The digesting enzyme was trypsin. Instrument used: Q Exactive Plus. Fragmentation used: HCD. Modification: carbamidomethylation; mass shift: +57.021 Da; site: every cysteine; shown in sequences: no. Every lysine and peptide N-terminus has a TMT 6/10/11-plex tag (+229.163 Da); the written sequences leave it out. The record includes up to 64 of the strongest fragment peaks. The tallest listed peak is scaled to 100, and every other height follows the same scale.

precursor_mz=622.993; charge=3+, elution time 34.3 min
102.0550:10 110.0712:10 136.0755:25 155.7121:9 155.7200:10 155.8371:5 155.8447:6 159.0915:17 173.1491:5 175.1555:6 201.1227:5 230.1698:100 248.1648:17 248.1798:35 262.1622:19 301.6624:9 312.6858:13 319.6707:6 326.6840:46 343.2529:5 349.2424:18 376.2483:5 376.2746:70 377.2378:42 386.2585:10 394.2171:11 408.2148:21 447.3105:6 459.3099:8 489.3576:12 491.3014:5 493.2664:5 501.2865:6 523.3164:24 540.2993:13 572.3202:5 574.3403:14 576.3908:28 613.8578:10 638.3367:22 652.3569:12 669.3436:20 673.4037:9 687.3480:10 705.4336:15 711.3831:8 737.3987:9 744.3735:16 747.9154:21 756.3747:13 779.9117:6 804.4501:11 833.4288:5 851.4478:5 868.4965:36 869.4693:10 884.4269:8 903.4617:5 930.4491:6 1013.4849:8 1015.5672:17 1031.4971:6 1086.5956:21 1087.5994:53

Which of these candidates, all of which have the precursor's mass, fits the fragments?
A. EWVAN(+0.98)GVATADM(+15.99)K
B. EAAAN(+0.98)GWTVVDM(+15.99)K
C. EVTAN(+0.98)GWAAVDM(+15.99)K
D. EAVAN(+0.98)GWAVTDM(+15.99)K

Pick B, EAAAN(+0.98)GWTVVDM(+15.99)K.

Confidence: very strong, 99%
Labelled peaks:
ion	m/z
whole tag	230.1698
y1	376.2746
y2	523.3164
y3	638.3367
b5-H2O	669.3436
y2++	262.1622
immonium W	159.0915
b6	744.3735
y3-CH4SO	574.3403
immonium E	102.0550
b5	687.3480
y4-CH4SO	673.4037
y4	737.3987
y2-CH4SO	459.3099
b8-H2O	1013.4849
b8	1031.4971
b3	501.2865
y3++	319.6707
b7	930.4491
b4	572.3202